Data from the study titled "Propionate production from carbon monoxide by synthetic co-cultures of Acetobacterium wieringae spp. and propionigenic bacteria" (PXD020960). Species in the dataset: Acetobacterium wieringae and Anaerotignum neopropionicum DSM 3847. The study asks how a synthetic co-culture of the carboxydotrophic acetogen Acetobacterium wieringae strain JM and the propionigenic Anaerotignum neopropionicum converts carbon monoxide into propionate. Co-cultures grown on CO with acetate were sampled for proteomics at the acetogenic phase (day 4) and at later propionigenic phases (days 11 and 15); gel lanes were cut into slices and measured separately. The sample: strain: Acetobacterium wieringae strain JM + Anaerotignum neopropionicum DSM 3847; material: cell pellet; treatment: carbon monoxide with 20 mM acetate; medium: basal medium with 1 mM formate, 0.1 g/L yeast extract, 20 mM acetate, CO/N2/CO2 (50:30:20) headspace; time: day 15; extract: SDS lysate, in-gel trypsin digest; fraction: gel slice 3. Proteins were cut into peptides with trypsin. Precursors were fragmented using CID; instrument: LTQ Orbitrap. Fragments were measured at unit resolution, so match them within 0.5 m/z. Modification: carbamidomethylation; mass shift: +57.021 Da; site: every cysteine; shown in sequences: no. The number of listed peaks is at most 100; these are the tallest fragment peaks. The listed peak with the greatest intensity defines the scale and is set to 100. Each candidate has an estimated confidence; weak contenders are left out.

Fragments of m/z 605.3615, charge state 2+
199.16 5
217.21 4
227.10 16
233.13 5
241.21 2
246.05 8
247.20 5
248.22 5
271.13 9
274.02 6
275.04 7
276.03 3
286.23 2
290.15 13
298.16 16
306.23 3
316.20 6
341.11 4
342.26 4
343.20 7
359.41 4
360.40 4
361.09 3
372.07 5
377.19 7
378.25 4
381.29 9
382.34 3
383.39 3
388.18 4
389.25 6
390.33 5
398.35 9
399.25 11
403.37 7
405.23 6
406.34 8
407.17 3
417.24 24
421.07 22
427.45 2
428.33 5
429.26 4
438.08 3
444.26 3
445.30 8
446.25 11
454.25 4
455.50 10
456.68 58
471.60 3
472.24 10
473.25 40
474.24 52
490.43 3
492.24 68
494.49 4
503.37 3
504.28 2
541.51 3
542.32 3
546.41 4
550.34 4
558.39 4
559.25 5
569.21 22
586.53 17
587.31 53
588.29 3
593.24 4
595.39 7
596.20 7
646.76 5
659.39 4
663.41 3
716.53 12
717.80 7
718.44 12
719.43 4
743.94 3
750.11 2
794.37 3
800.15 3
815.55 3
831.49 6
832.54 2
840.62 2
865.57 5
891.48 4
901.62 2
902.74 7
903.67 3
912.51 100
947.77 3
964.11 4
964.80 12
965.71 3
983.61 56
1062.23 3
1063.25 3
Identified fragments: 546.41 -> y5 | 659.39 -> y6 +L | 716.53 -> y7 +G | 815.55 -> y8 +V | 912.51 -> y9 +P | 456.68 -> y9²⁺ | 983.61 -> y10 +A | 492.24 -> y10²⁺ | 227.10 -> b2 +IL | 298.16 -> b3 +A | 891.48 -> b9 | 399.25 -> y8-H2O²⁺ | 377.19 -> b4-H2O | 199.16 -> a2
Possible peptides:
* ILAPVGLQVGDK (confidence 99%)
Monoisotopic mass: 1208.7129 Da
Share of listed intensity explained: 37%
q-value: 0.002
Taxon: Anaerotignum neopropionicum
Measured neutral mass: 1208.708 Da
Residues the ladder does not order: Q8-V9, G10-K12